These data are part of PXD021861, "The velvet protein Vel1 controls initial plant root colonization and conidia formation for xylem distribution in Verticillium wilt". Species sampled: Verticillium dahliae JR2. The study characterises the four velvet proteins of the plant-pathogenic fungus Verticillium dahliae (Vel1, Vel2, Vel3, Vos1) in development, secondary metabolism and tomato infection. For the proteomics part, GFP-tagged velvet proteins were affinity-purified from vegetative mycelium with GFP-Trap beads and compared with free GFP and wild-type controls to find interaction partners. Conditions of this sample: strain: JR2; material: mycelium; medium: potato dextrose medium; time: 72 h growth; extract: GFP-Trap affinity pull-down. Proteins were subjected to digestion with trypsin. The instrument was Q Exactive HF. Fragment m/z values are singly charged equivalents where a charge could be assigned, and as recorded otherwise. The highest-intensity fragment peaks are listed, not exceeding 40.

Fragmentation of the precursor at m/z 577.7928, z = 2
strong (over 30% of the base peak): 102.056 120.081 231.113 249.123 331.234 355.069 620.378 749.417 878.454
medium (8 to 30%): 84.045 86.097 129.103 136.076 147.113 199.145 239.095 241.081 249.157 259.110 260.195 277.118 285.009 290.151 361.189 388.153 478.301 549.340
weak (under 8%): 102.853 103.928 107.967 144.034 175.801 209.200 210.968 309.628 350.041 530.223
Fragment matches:
147.113 → y1 +K
260.195 → y2 +L
331.234 → y3 +A
478.301 → y4 +F
549.340 → y5 +A
620.378 → y6 +A
749.417 → y7 +E
878.454 → y8 +E
277.118 → b2 +EF
129.103 → y1-H2O
259.110 → b2-H2O
388.153 → b3-H2O
102.056 → a1
249.123 → a2
290.151 → AAF internal
361.189 → AAFA internal
84.045 → immonium E-H2O
86.097 → immonium L/I
120.081 → immonium F
ID: EFEEAAFALK (very high, 99%)
Modifications: none | Elemental formula: C54H79N11O17 | Share of listed intensity explained: 63% | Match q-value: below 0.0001 | Precursor neutral mass: 1153.571 Da